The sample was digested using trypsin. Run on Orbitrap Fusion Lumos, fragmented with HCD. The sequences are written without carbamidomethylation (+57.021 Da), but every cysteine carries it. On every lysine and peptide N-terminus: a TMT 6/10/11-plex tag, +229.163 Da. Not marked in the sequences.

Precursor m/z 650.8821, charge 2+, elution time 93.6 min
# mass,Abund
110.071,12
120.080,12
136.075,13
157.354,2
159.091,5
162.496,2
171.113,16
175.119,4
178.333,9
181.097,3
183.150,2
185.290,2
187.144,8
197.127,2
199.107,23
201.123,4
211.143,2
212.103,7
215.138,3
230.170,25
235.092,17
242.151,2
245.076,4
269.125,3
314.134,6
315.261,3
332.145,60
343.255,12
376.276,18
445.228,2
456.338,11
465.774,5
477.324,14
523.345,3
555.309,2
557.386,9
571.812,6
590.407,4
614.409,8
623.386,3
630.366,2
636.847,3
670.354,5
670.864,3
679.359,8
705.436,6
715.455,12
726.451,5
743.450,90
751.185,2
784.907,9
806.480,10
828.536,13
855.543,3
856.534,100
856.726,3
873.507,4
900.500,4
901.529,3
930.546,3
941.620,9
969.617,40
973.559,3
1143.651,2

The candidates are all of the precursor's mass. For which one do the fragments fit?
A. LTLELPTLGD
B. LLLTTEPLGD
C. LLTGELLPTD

Candidate C. b and y ion matches: 2 for A, 2 for B and 10 for C.

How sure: confident
Annotation: 235.092 = y2 +TD; 332.145 = y3 +P; 445.228 = y4 +L; 343.255 = b1 +L; 456.338 = b2 +L; 557.386 = b3 +T; 614.409 = b4 +G; 743.450 = b5 +E; 856.534 = b6 +L; 969.617 = b7 +L; 314.134 = y3-H2O; 315.261 = a1; 715.455 = a5; 828.536 = a6; 941.620 = a7; 171.113 = internal-PT-CO; 181.097 = internal-PT-H2O; 183.150 = internal-LP-CO; 187.144 = internal-LT-CO; 197.127 = internal-LT-H2O; 199.107 = internal-PT; 211.143 = internal-LP; 215.138 = internal-LT; 230.170 = tag ion